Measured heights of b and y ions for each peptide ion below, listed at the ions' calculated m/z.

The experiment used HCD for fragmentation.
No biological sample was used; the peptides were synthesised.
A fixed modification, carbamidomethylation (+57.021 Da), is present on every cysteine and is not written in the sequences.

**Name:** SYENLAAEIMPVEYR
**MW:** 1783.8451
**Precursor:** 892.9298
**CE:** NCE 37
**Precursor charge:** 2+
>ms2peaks
(175.119, 25.0) <y1>, (251.103, 39.0) <b2>, (338.182, 58.0) <y2>, (380.145, 10.0) <b3>, (467.225, 5.0) <y3>, (494.188, 10.0) <b4>,
(607.272, 16.0) <b5>, (663.346, 53.0) <y5>, (794.387, 52.0) <y6>, (907.471, 46.0) <y7>, (1036.513, 47.0) <y8>, (1107.550, 84.0) <y9>,
(1178.587, 100.0) <y10>, (1291.672, 11.0) <y11>, (1405.714, 7.0) <y12>, (1534.757, 6.0) <y13>

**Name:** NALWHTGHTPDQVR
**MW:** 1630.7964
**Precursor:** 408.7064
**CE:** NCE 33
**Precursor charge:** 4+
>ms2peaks
(175.119, 37.0) <y1>, (186.087, 8.0) <b2>, (274.187, 21.0) <y2>, (307.666, 46.0) <y5(2+)>, (340.167, 2.0) <b9(3+)>, (358.190, 8.0) <y6(2+)>,
(383.192, 8.0) <y10(3+)>, (402.246, 45.0) <y3>, (426.720, 4.0) <y7(2+)>, (445.218, 8.0) <y11(3+)>, (455.230, 2.0) <y8(2+)>, (459.222, 2.0) <b8(2+)>,
(482.913, 1.0) <y12(3+)>, (485.251, 1.0) <b4>, (505.754, 11.0) <y9(2+)>, (517.273, 32.0) <y4>, (574.284, 22.0) <y10(2+)>, (614.326, 100.0) <y5>,
(667.323, 6.0) <y11(2+)>, (715.373, 16.0) <y6>, (852.432, 3.0) <y7>, (909.454, 8.0) <y8>, (1010.501, 5.0) <y9>

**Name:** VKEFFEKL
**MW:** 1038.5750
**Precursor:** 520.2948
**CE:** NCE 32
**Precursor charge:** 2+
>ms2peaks
(132.102, 21.0) <y1>, (228.171, 40.0) <b2>, (260.197, 76.0) <y2>, (357.213, 33.0) <b3>, (389.239, 26.0) <y3>, (454.747, 3.0) <b7(2+)>,
(470.761, 84.0) <y7(2+)>, (504.282, 7.0) <b4>, (536.308, 28.0) <y4>, (651.350, 8.0) <b5>, (683.376, 44.0) <y5>, (780.393, 15.0) <b6>,
(812.419, 100.0) <y6>, (908.488, 5.0) <b7>, (940.514, 32.0) <y7>

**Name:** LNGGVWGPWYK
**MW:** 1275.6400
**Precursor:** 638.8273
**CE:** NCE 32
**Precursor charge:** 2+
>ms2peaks
(147.113, 10.0) <y1>, (228.134, 28.0) <b2>, (285.156, 6.0) <b3>, (310.176, 16.0) <y2>, (342.177, 6.0) <b4>, (418.708, 2.0) <y6(2+)>,
(441.246, 2.0) <b5>, (496.255, 5.0) <y3>, (593.308, 31.0) <y4>, (627.325, 2.0) <b6>, (650.330, 66.0) <y5>, (684.346, 2.0) <b7>,
(836.409, 100.0) <y6>, (935.477, 11.0) <y7>, (992.499, 15.0) <y8>, (1049.520, 70.0) <y9>, (1163.563, 19.0) <y10>

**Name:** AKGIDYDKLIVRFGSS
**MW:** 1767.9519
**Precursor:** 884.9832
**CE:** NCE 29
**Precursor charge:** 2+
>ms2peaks
(200.139, 17.0) <b2>, (257.161, 10.0) <b3>, (370.245, 9.0) <b4>, (485.272, 30.0) <b5>, (503.806, 4.0) <y9(2+)>, (553.273, 25.0) <y5>,
(642.851, 5.0) <y11(2+)>, (648.335, 11.0) <b6>, (652.341, 36.0) <y6>, (686.901, 12.0) <b12(2+)>, (700.364, 11.0) <y12(2+)>, (756.906, 7.0) <y13(2+)>,
(760.435, 9.0) <b13(2+)>, (763.362, 29.0) <b7>, (765.425, 42.0) <y7>, (785.417, 100.0) <y14(2+)>, (788.946, 6.0) <b14(2+)>, (832.462, 18.0) <b15(2+)>,
(849.465, 38.0) <y15(2+)>, (878.509, 42.0) <y8>, (891.457, 16.0) <b8>, (1004.541, 13.0) <b9>, (1006.604, 50.0) <y9>, (1117.625, 17.0) <b10>,
(1121.631, 27.0) <y10>, (1216.694, 7.0) <b11>, (1284.695, 43.0) <y11>, (1399.722, 45.0) <y12>, (1512.806, 7.0) <y13>, (1569.827, 20.0) <y14>

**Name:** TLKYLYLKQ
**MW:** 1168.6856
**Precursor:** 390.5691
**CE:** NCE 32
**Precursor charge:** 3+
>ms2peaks
(147.076, 68.1) <y1>, (215.139, 14.9) <b2>, (275.171, 100.0) <y2>, (343.234, 8.5) <b3>, (388.255, 51.1) <y3>, (478.284, 8.5) <y7(2+)>,
(506.297, 53.2) <b4>, (551.319, 27.7) <y4>, (619.381, 17.0) <b5>, (664.403, 6.4) <y5>, (827.466, 10.6) <y6>

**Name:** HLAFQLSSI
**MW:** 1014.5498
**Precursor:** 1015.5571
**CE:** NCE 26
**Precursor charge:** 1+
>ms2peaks
(251.150, 23.0) <b2>, (322.187, 19.0) <b3>, (419.250, 3.0) <y4>, (469.256, 33.0) <b4>, (597.314, 66.0) <b5>, (694.377, 9.0) <y6>,
(710.398, 100.0) <b6>, (765.414, 14.0) <y7>, (797.430, 46.0) <b7>, (878.498, 5.0) <y8>, (884.462, 37.0) <b8>

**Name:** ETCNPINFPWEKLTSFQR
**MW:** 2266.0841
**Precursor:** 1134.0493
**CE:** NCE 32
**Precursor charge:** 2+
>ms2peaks
(175.119, 9.5) <y1>, (303.178, 4.2) <y2>, (391.128, 2.1) <b3>, (450.246, 5.3) <y3>, (505.171, 5.3) <b4>, (537.278, 7.4) <y4>,
(602.224, 7.4) <b5>, (638.326, 11.6) <y5>, (646.343, 6.3) <y10(2+)>, (715.308, 4.2) <b6>, (719.878, 5.3) <y11(2+)>, (751.410, 15.8) <y6>,
(776.899, 5.3) <y12(2+)>, (815.390, 2.1) <b13(2+)>, (879.505, 13.7) <y7>, (881.967, 44.2) <y14(2+)>, (938.989, 7.4) <y15(2+)>, (976.419, 3.2) <b8>,
(1008.547, 5.3) <y8>, (1019.004, 3.2) <y16(2+)>, (1069.528, 8.4) <y17(2+)>, (1194.627, 6.3) <y9>, (1291.679, 100.0) <y10>, (1438.748, 36.8) <y11>,
(1552.791, 32.6) <y12>, (1665.875, 6.3) <y13>, (1762.927, 21.1) <y14>

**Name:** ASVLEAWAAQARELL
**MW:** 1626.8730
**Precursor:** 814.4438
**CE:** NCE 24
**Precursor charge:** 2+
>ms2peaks
(132.102, 17.0) <y1>, (245.186, 9.0) <y2>, (258.145, 36.0) <b3>, (371.229, 19.0) <b4>, (500.271, 27.0) <b5>, (530.330, 23.0) <y4>,
(571.309, 34.0) <b6>, (601.367, 39.0) <y5>, (685.875, 19.0) <y12(2+)>, (692.354, 75.0) <b13(2+)>, (729.425, 43.0) <y6>, (735.409, 13.0) <y13(2+)>,
(748.896, 95.0) <b14(2+)>, (800.462, 88.0) <y7>, (828.425, 31.0) <b8>, (871.500, 97.0) <y8>, (899.462, 17.0) <b9>, (1057.579, 100.0) <y9>,
(1128.616, 71.0) <y10>, (1257.659, 42.0) <y11>, (1370.743, 17.0) <y12>

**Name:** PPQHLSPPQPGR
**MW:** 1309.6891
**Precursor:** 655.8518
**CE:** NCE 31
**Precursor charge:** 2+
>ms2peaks
(175.119, 27.0) <y1>, (323.171, 25.0) <b3>, (329.193, 27.0) <y3>, (460.230, 19.0) <b4>, (494.770, 22.0) <y9(2+)>, (573.314, 26.0) <b5>,
(607.325, 65.0) <y11(2+)>, (651.357, 100.0) <y6>, (660.346, 42.0) <b6>, (738.389, 84.0) <y7>, (851.473, 51.0) <y8>, (982.510, 12.0) <b9>,
(988.532, 49.0) <y9>, (1116.591, 15.0) <y10>, (1213.644, 11.0) <y11>

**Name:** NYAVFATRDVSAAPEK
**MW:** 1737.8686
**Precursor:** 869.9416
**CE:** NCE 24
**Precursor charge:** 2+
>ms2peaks
(349.151, 14.3) <b3>, (373.208, 100.0) <y3>, (444.245, 28.6) <y4>, (816.410, 14.3) <y8>, (1295.638, 14.3) <b12>, (1366.675, 85.7) <b13>

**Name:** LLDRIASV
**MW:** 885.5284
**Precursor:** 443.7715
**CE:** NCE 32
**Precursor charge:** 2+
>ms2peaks
(118.086, 18.0) <y1>, (205.118, 23.0) <y2>, (227.175, 6.0) <b2>, (249.655, 1.0) <b4(2+)>, (498.303, 17.0) <b4>, (545.341, 14.0) <y5>,
(611.388, 9.0) <b5>, (660.367, 100.0) <y6>, (682.425, 24.0) <b6>, (769.457, 17.0) <b7>, (773.452, 64.0) <y7>

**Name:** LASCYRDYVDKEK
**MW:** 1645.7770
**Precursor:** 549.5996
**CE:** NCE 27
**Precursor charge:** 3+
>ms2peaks
(147.113, 2.0) <y1>, (185.128, 15.0) <b2>, (276.155, 2.0) <y2>, (404.250, 3.0) <y3>, (519.277, 2.0) <y4>, (608.304, 3.0) <y9(2+)>,
(688.319, 6.0) <y10(2+)>, (731.835, 100.0) <y11(2+)>, (767.354, 57.0) <y12(2+)>

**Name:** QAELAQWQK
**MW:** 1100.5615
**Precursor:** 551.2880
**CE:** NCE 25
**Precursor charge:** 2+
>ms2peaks
(147.113, 28.6) <y1>, (200.103, 23.8) <b2>, (275.171, 14.3) <y2>, (329.146, 14.3) <b3>, (387.219, 9.5) <y6(2+)>, (461.251, 33.3) <y3>,
(589.309, 52.4) <y4>, (660.346, 100.0) <y5>, (773.430, 38.1) <y6>, (902.473, 38.1) <y7>, (973.510, 9.5) <y8>